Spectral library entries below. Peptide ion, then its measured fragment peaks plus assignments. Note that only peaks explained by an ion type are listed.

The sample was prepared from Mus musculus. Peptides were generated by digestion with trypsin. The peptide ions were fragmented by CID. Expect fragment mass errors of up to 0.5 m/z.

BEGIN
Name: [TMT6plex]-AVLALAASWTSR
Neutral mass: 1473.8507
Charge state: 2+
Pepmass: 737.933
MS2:
273.28  123 "a1"; 301.23  403 "b1"; 372.30  122 "a2"; 400.24  445 "b2"; 485.39  69 "a3"; 513.28  505 "b3"; 549.15  82 "y4"; 584.24  496 "b4"; 636.14  164 "y5"; 697.44  585 "b5";
707.30  424 "y6"; 728.93  999 "p-H2O++"; 768.41  441 "b6"; 769.48  75 "b6 13C"; 778.22  426 "y7"; 839.50  297 "b7"; 891.23  457 "y8"; 892.33  81 "y8 13C"; 908.46  107 "b8-H2O"; 926.46  262 "b8";
962.46  766 "y9"; 1075.50  823 "y10"; 1094.49  72 "b9-H2O"; 1174.58  457 "y11"
END
Est. probability: 0.99

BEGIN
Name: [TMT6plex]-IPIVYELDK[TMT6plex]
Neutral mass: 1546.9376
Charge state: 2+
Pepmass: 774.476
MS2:
315.23  109 "a1"; 343.28  325 "b1"; 376.28  185 "y1"; 377.20  12 "y1 13C"; 491.23  40 "y2"; 553.40  31 "b3"; 603.20  77 "y8++"; 652.32  68 "b4"; 733.41  67 "y4"; 765.68  49 "p-H2O++";
815.34  24 "b5"; 896.29  101 "y5"; 897.39  26 "y5 13C"; 944.30  42 "b6"; 945.39  13 "b6 13C"; 995.34  58 "y6"; 996.41  14 "y6 13C"; 1057.41  20 "b7"; 1172.59  225 "b8"; 1205.69  999 "y8"
END
Est. probability: 0.99